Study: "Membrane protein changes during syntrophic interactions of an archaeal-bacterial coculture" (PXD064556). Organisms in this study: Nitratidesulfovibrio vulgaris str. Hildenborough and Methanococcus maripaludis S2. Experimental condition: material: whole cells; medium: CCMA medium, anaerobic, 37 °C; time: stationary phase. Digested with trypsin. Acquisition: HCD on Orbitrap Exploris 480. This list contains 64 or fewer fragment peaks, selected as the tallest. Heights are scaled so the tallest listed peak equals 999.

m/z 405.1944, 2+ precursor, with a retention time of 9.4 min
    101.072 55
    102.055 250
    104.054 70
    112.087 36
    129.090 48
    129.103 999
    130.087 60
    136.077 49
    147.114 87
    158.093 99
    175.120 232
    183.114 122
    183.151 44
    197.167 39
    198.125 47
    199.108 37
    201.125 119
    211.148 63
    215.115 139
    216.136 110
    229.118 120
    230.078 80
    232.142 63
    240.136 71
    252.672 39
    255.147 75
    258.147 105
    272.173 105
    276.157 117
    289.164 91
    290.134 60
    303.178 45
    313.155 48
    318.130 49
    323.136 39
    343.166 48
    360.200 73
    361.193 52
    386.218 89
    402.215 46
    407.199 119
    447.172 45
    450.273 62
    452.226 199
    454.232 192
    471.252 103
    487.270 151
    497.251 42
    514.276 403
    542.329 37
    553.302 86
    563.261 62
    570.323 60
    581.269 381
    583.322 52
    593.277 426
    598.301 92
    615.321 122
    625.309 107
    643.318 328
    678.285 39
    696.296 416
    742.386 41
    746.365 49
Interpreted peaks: 175.120 -> y1 +R, 232.142 -> y2 +G, 289.164 -> y3 +G, 452.226 -> y4 +Y, 581.269 -> y5 +E, 229.118 -> b2 +EV, 158.093 -> y1-NH3, 215.115 -> y2-NH3, 563.261 -> y5-H2O, 102.055 -> a1, 201.125 -> a2, 112.087 -> immonium R-NH3, 136.077 -> immonium Y
Leading candidate: EVEYGGR (almost certain, 98%)
PTMs: none
Monoisotopic mass: 808.3715 Da
Neutral mass: 808.374 Da